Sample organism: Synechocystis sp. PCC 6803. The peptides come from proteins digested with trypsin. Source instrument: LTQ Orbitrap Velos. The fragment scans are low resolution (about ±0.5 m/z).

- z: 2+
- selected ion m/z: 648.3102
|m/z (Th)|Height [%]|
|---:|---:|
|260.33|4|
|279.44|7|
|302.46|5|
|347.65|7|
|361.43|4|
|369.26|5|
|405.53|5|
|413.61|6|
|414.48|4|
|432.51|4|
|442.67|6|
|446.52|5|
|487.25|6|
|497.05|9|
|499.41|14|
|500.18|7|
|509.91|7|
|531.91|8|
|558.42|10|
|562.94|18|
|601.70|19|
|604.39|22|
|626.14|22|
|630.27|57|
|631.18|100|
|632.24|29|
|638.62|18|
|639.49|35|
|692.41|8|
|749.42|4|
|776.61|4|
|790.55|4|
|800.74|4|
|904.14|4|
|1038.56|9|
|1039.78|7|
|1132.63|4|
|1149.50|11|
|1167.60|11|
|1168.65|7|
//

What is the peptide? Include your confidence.
#1 KEFTADQEAEK (secure, 99%)

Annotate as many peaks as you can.
639.49 precursor-H2O^2+, 604.39 y5, 1149.50 b10, 1167.60 y10, 1038.56 y9, 692.41 b6, 1168.65 y10 iso1, 446.52 y8^2+, 790.55 y7, 1132.63 b10-NH3

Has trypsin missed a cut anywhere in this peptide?
Count: 1. Location: after K1.

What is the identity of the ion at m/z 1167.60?
The annotation at m/z 1167.60 is y10, which stands for the last 10 residues (EFTADQEAEK), charge 1+.